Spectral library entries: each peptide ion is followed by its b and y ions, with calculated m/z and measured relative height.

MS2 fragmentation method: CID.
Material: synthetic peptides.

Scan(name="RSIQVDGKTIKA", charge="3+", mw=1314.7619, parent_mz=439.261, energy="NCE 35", peaks=[
    (166.12, 3, "y3++"),
    (218.15, 43, "y2"),
    (243.15, 76, "b4++"),
    (244.14, 25, "b2"),
    (280.69, 35, "y5++"),
    (292.68, 15, "b5++"),
    (309.20, 999, "y6++"),
    (331.23, 42, "y3"),
    (350.19, 10, "b6++"),
    (357.22, 168, "b3"),
    (366.72, 282, "y7++"),
    (378.70, 25, "b7++"),
    (416.25, 155, "y8++"),
    (432.28, 123, "y4"),
    (480.28, 34, "y9++"),
    (485.28, 383, "b4"),
    (493.27, 17, "b9++"),
    (549.82, 182, "b10++"),
    (560.38, 20, "y5"),
    (580.34, 13, "y11++"),
    (584.35, 219, "b5"),
    (613.86, 332, "b11++"),
    (617.40, 30, "y6"),
    (699.38, 428, "b6"),
    (732.43, 233, "y7"),
    (756.40, 23, "b7"),
    (831.49, 36, "y8")
])

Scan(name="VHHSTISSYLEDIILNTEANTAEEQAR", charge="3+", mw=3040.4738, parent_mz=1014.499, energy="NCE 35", peaks=[
    (352.17, 6, "y6++"),
    (374.19, 108, "b3"),
    (374.21, 108, "y3"),
    (425.21, 11, "b8++"),
    (461.23, 10, "b4"),
    (503.26, 210, "y4"),
    (506.75, 18, "b9++"),
    (559.76, 5, "y10++"),
    (562.27, 6, "b5"),
    (563.29, 21, "b10++"),
    (627.81, 54, "b11++"),
    (632.30, 279, "y5"),
    (667.30, 35, "y12++"),
    (675.36, 43, "b6"),
    (685.32, 230, "b12++"),
    (703.34, 313, "y6"),
    (723.84, 34, "y13++"),
    (741.86, 432, "b13++"),
    (762.39, 35, "b7"),
    (780.39, 23, "y14++"),
    (798.41, 784, "b14++"),
    (804.38, 252, "y7"),
    (849.42, 45, "b8"),
    (854.95, 999, "b15++"),
    (911.97, 483, "b16++"),
    (918.43, 518, "y8"),
    (962.49, 680, "b17++"),
    (989.46, 480, "y9"),
    (1027.02, 202, "b18++"),
    (1062.53, 840, "b19++"),
    (1097.04, 63, "y19++"),
    (1118.51, 264, "y10"),
    (1119.56, 514, "b20++"),
    (1125.57, 40, "b10"),
    (1140.55, 18, "y20++"),
    (1170.08, 355, "b21++"),
    (1205.60, 479, "b22++"),
    (1219.55, 254, "y11"),
    (1254.61, 51, "b11"),
    (1270.12, 700, "b23++"),
    (1333.60, 335, "y12"),
    (1334.64, 569, "b24++"),
    (1334.65, 569, "y24++"),
    (1369.64, 60, "b12"),
    (1398.67, 275, "b25++"),
    (1403.18, 13, "y25++"),
    (1434.19, 75, "b26++"),
    (1446.68, 190, "y13"),
    (1471.71, 12, "y26++"),
    (1482.72, 76, "b13"),
    (1559.77, 63, "y14"),
    (1595.81, 116, "b14"),
    (1672.85, 4, "y15"),
    (1708.89, 102, "b15"),
    (1787.88, 5, "y16"),
    (1822.93, 22, "b16"),
    (1916.92, 2, "y17"),
    (1923.98, 2, "b17")
])

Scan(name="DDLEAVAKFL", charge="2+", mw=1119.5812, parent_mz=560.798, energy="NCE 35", peaks=[
    (231.06, 19, "b2"),
    (279.17, 817, "y2"),
    (289.19, 2, "y5++"),
    (344.15, 27, "b3"),
    (389.23, 13, "y7++"),
    (407.27, 164, "y3"),
    (421.72, 144, "b8++"),
    (445.77, 33, "y8++"),
    (473.19, 121, "b4"),
    (478.30, 261, "y4"),
    (495.25, 215, "b9++"),
    (503.28, 33, "y9++"),
    (544.22, 133, "b5"),
    (577.37, 121, "y5"),
    (643.29, 355, "b6"),
    (648.41, 190, "y6"),
    (714.33, 489, "b7"),
    (777.45, 102, "y7"),
    (842.43, 999, "b8"),
    (890.53, 25, "y8"),
    (989.49, 462, "b9"),
    (1005.56, 1, "y9")
])

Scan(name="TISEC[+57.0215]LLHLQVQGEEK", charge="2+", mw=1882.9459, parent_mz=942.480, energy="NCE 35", peaks=[
    (276.16, 23, "y2"),
    (302.17, 10, "b3"),
    (405.20, 32, "y3"),
    (431.21, 6, "b4"),
    (462.22, 140, "y4"),
    (477.74, 8, "b8++"),
    (534.28, 22, "y9++"),
    (534.28, 22, "b9++"),
    (590.28, 95, "y5"),
    (591.24, 35, "b5"),
    (598.31, 24, "b10++"),
    (647.36, 19, "y11++"),
    (689.35, 201, "y6"),
    (704.33, 39, "b6"),
    (711.87, 44, "b12++"),
    (727.38, 136, "y12++"),
    (740.38, 75, "b13++"),
    (791.90, 58, "y13++"),
    (817.41, 265, "y7"),
    (817.41, 265, "b7"),
    (835.41, 645, "y14++"),
    (869.43, 83, "b15++"),
    (891.96, 51, "y15++"),
    (930.49, 355, "y8"),
    (954.47, 169, "b8"),
    (1067.55, 999, "y9"),
    (1067.56, 999, "b9"),
    (1180.63, 298, "y10"),
    (1195.61, 266, "b10"),
    (1293.72, 99, "y11"),
    (1294.68, 303, "b11"),
    (1422.74, 218, "b12"),
    (1453.75, 70, "y12"),
    (1479.76, 32, "b13"),
    (1582.79, 14, "y13"),
    (1608.81, 162, "b14"),
    (1669.82, 58, "y14"),
    (1737.85, 85, "b15")
])

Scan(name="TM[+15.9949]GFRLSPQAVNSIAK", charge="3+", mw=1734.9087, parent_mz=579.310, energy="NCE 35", peaks=[
    (166.12, 1, "y3++"),
    (218.15, 14, "y2"),
    (249.09, 67, "b2"),
    (305.14, 11, "b5++"),
    (306.11, 11, "b3"),
    (316.19, 13, "y6++"),
    (331.23, 8, "y3"),
    (351.71, 8, "y7++"),
    (361.69, 18, "b6++"),
    (405.20, 69, "b7++"),
    (415.74, 6, "y8++"),
    (418.27, 23, "y4"),
    (453.73, 39, "b8++"),
    (464.27, 407, "y9++"),
    (507.78, 32, "y10++"),
    (517.76, 179, "b9++"),
    (532.31, 106, "y5"),
    (553.28, 119, "b10++"),
    (564.32, 26, "y11++"),
    (602.81, 37, "b11++"),
    (609.28, 16, "b5"),
    (631.38, 172, "y6"),
    (642.38, 48, "y12++"),
    (659.83, 13, "b12++"),
    (702.41, 309, "y7"),
    (703.35, 109, "b13++"),
    (715.91, 56, "y13++"),
    (722.37, 35, "b6"),
    (744.42, 999, "y14++"),
    (795.41, 14, "b15++"),
    (809.40, 244, "b7"),
    (817.94, 101, "y15++"),
    (830.47, 57, "y8"),
    (906.45, 1, "b8"),
    (927.53, 140, "y9"),
    (1014.56, 7, "y10"),
    (1034.51, 9, "b9"),
    (1105.55, 6, "b10"),
    (1127.64, 3, "y11"),
    (1204.61, 2, "b11"),
    (1318.66, 1, "b12")
])

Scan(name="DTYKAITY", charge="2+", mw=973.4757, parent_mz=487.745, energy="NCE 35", peaks=[
    (182.08, 510, "y1"),
    (217.08, 218, "b2"),
    (254.62, 1, "b4++"),
    (283.13, 588, "y2"),
    (346.68, 2, "b6++"),
    (379.71, 85, "y6++"),
    (380.15, 85, "b3"),
    (396.21, 51, "y3"),
    (397.21, 72, "b7++"),
    (430.23, 15, "y7++"),
    (467.25, 63, "y4"),
    (508.24, 38, "b4"),
    (579.28, 50, "b5"),
    (595.34, 187, "y5"),
    (692.36, 683, "b6"),
    (758.41, 648, "y6"),
    (793.41, 999, "b7")
])

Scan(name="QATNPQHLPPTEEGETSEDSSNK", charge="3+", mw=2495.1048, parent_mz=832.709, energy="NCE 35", peaks=[
    (261.16, 3, "y2"),
    (275.63, 1, "y5++"),
    (301.15, 11, "b3"),
    (340.15, 6, "y6++"),
    (348.19, 16, "y3"),
    (389.19, 5, "b7++"),
    (415.19, 19, "b4"),
    (434.19, 17, "y8++"),
    (435.22, 72, "y4"),
    (445.73, 25, "b8++"),
    (494.25, 11, "b9++"),
    (498.71, 1, "y9++"),
    (512.25, 14, "b5"),
    (527.22, 10, "y10++"),
    (550.25, 76, "y5"),
    (591.74, 12, "y11++"),
    (593.30, 13, "b11++"),
    (640.30, 60, "b6"),
    (656.26, 29, "y12++"),
    (657.83, 43, "b12++"),
    (679.29, 86, "y6"),
    (706.79, 29, "y13++"),
    (722.35, 107, "b13++"),
    (750.86, 50, "b14++"),
    (755.31, 38, "y14++"),
    (766.32, 198, "y7"),
    (777.36, 27, "b7"),
    (803.84, 999, "y15++"),
    (815.38, 351, "b15++"),
    (860.38, 40, "y16++"),
    (865.90, 67, "b16++"),
    (867.37, 201, "y8"),
    (890.45, 197, "b8"),
    (928.91, 46, "y17++"),
    (973.94, 34, "b18++"),
    (987.50, 8, "b9"),
    (992.94, 7, "y18++"),
    (996.41, 50, "y9"),
    (1031.45, 47, "b19++"),
    (1041.47, 297, "y19++"),
    (1053.43, 197, "y10"),
    (1074.97, 23, "b20++"),
    (1084.55, 4, "b10"),
    (1098.49, 83, "y20++"),
    (1118.49, 11, "b21++"),
    (1182.48, 87, "y11"),
    (1184.53, 22, "y22++"),
    (1185.60, 14, "b11"),
    (1311.52, 35, "y12"),
    (1314.64, 8, "b12"),
    (1412.57, 18, "y13"),
    (1443.69, 7, "b13"),
    (1500.71, 2, "b14"),
    (1509.62, 22, "y14"),
    (1606.67, 83, "y15"),
    (1719.76, 5, "y16")
])

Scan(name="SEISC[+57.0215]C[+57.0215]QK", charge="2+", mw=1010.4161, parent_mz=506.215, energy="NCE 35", peaks=[
    (147.11, 30, "y1"),
    (217.08, 571, "b2"),
    (275.17, 64, "y2"),
    (298.12, 10, "y4++"),
    (330.17, 230, "b3"),
    (398.18, 619, "y6++"),
    (417.20, 160, "b4"),
    (435.20, 144, "y3"),
    (462.70, 108, "y7++"),
    (577.23, 61, "b5"),
    (595.23, 223, "y4"),
    (682.26, 999, "y5"),
    (737.26, 5, "b6"),
    (795.35, 850, "y6"),
    (865.32, 114, "b7")
])

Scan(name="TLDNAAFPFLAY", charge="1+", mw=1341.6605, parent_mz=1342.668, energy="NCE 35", peaks=[
    (444.21, 4, "b4"),
    (513.27, 7, "y4"),
    (515.25, 11, "b5"),
    (586.28, 21, "b6"),
    (610.32, 999, "y5"),
    (733.35, 211, "b7"),
    (757.39, 480, "y6"),
    (828.43, 105, "y7"),
    (830.40, 21, "b8"),
    (899.47, 44, "y8"),
    (977.47, 133, "b9"),
    (1013.51, 42, "y9"),
    (1090.56, 620, "b10"),
    (1128.54, 26, "y10"),
    (1161.59, 945, "b11"),
    (1241.62, 2, "y11")
])

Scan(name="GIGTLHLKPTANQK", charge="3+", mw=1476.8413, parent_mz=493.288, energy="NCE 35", peaks=[
    (138.09, 1, "y2++"),
    (147.11, 12, "y1"),
    (171.11, 538, "b2"),
    (195.11, 4, "y3++"),
    (228.13, 63, "b3"),
    (275.17, 12, "y2"),
    (281.15, 1, "y5++"),
    (329.68, 858, "y6++"),
    (389.21, 26, "y3"),
    (393.73, 223, "y7++"),
    (410.76, 230, "b8++"),
    (442.27, 49, "b5"),
    (450.27, 143, "y8++"),
    (459.28, 53, "b9++"),
    (460.25, 86, "y4"),
    (509.81, 43, "b10++"),
    (545.32, 11, "b11++"),
    (561.30, 131, "y5"),
    (575.34, 385, "y10++"),
    (579.32, 90, "b6"),
    (602.35, 9, "b12++"),
    (625.86, 581, "y11++"),
    (658.35, 999, "y6"),
    (692.41, 149, "b7"),
    (710.92, 15, "y13++"),
    (786.45, 78, "y7"),
    (820.50, 238, "b8"),
    (899.53, 41, "y8"),
    (1018.60, 1, "b10"),
    (1036.59, 1, "y9"),
    (1089.64, 1, "b11"),
    (1149.67, 1, "y10"),
    (1203.68, 1, "b12")
])

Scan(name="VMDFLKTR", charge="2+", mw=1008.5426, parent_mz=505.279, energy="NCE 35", peaks=[
    (175.12, 42, "y1"),
    (231.12, 103, "b2"),
    (259.18, 15, "y4++"),
    (276.17, 130, "y2"),
    (332.71, 125, "y5++"),
    (346.14, 192, "b3"),
    (367.70, 5, "b6++"),
    (390.22, 539, "y6++"),
    (404.26, 276, "y3"),
    (418.22, 11, "b7++"),
    (455.74, 679, "y7++"),
    (493.21, 79, "b4"),
    (517.35, 261, "y4"),
    (606.30, 87, "b5"),
    (664.41, 328, "y5"),
    (734.39, 16, "b6"),
    (779.44, 999, "y6"),
    (835.44, 47, "b7"),
    (910.48, 83, "y7")
])